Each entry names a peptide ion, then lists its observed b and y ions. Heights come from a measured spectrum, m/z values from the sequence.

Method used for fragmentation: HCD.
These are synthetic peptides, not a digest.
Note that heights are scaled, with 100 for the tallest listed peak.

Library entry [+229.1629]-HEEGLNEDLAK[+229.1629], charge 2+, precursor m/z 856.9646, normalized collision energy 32
ion 367.229: 69 <b1>
ion 376.276: 68 <y1>
ion 447.313: 36 <y2>
ion 496.272: 52 <b2>
ion 560.397: 100 <y3>
ion 577.270: 9 <b8++>
ion 625.314: 49 <b3>
ion 675.424: 20 <y4>
ion 682.336: 13 <b4>
ion 795.420: 21 <b5>
ion 804.466: 12 <y5>
ion 909.463: 15 <b6>
ion 918.509: 29 <y6>
ion 1038.505: 17 <b7>
ion 1088.615: 42 <y8>
ion 1153.532: 86 <b8>
ion 1217.657: 30 <y9>
ion 1266.616: 15 <b9>
ion 1337.653: 27 <b10>
ion 1346.700: 42 <y10>

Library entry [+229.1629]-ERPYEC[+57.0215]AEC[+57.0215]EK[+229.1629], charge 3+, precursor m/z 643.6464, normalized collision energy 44
ion 258.161: 17 <b2++>
ion 306.687: 3 <b3++>
ion 359.213: 27 <b1>
ion 376.276: 100 <y1>
ion 388.219: 9 <b4++>
ion 452.740: 35 <b5++>
ion 505.318: 54 <y2>
ion 515.314: 19 <b2>
ion 532.755: 28 <b6++>
ion 568.274: 14 <b7++>
ion 632.795: 30 <b8++>
ion 665.349: 58 <y3>
ion 707.813: 1 <y9++>
ion 712.810: 8 <b9++>
ion 775.430: 3 <b4>
ion 777.332: 12 <b10++>
ion 785.863: 7 <y10++>
ion 794.392: 24 <y4>
ion 865.429: 15 <y5>
ion 904.473: 10 <b5>
ion 1025.459: 10 <y6>
ion 1064.503: 4 <b6>
ion 1135.540: 3 <b7>
ion 1154.502: 2 <y7>
ion 1264.583: 8 <b8>
ion 1317.565: 2 <y8>
ion 1414.618: 3 <y9>

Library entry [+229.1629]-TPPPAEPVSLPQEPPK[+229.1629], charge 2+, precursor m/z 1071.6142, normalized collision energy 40
ion 331.218: 30 <b1>
ion 376.276: 68 <y1>
ion 428.271: 2 <b2>
ion 473.328: 35 <y2>
ion 570.381: 100 <y3>
ion 693.413: 3 <b5>
ion 699.424: 6 <y4>
ion 822.456: 7 <b6>
ion 857.982: 3 <y14++>
ion 906.509: 3 <y15++>
ion 924.535: 22 <y6>
ion 1037.619: 2 <y7>
ion 1105.609: 1 <b9>
ion 1124.651: 2 <y8>
ion 1320.772: 1 <y10>

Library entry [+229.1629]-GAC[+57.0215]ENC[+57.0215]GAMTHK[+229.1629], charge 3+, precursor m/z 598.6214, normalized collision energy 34
ion 257.171: 75 <y2++>
ion 287.192: 3 <b1>
ion 307.695: 49 <y3++>
ion 358.229: 14 <b2>
ion 373.215: 30 <y4++>
ion 376.276: 92 <y1>
ion 408.734: 11 <y5++>
ion 437.244: 13 <y6++>
ion 513.335: 100 <y2>
ion 517.260: 10 <y7++>
ion 518.259: 29 <b3>
ion 574.281: 5 <y8++>
ion 614.382: 81 <y3>
ion 647.302: 27 <b4>
ion 709.794: 4 <b11++>
ion 718.818: 6 <y10++>
ion 745.423: 33 <y4>
ion 761.345: 26 <b5>
ion 816.460: 9 <y5>
ion 873.481: 15 <y6>
ion 921.376: 6 <b6>
ion 978.397: 16 <b7>
ion 1033.512: 3 <y7>
ion 1049.434: 33 <b8>
ion 1147.555: 1 <y8>
ion 1180.475: 10 <b9>
ion 1281.522: 7 <b10>

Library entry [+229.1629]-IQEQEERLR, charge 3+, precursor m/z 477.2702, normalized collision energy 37
ion 175.119: 84 <y1>
ion 222.656: 36 <y3++>
ion 287.177: 100 <y4++>
ion 288.203: 29 <y2>
ion 343.254: 77 <b1>
ion 351.698: 6 <y5++>
ion 415.728: 44 <y6++>
ion 444.304: 10 <y3>
ion 471.313: 72 <b2>
ion 480.249: 5 <y7++>
ion 544.278: 28 <y8++>
ion 571.804: 31 <b7++>
ion 573.347: 12 <y4>
ion 600.355: 62 <b3>
ion 702.389: 6 <y5>
ion 728.414: 21 <b4>
ion 830.448: 8 <y6>
ion 857.457: 24 <b5>
ion 959.490: 5 <y7>
ion 986.499: 8 <b6>
ion 1087.549: 3 <y8>

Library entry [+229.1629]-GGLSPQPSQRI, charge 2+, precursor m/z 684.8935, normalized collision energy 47
ion 132.102: 3 <y1>
ion 287.192: 24 <b1>
ion 288.203: 12 <y2>
ion 344.213: 60 <b2>
ion 416.262: 5 <y3>
ion 457.297: 65 <b3>
ion 503.294: 3 <y4>
ion 544.329: 100 <b4>
ion 600.346: 11 <y5>
ion 619.346: 1 <b10++>
ion 641.382: 3 <b5>
ion 728.405: 1 <y6>
ion 769.441: 21 <b6>
ion 825.458: 7 <y7>
ion 912.490: 4 <y8>
ion 953.525: 1 <b8>

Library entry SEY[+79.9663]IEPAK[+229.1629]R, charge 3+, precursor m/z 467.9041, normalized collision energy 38
ion 175.119: 16 <y1>
ion 217.082: 17 <b2>
ion 266.692: 2 <y2++>
ion 302.211: 3 <y3++>
ion 350.737: 100 <y4++>
ion 415.258: 29 <y5++>
ion 460.112: 10 <b3>
ion 471.800: 35 <y6++>
ion 593.315: 45 <y7++>
ion 657.836: 5 <y8++>
ion 700.467: 5 <y4>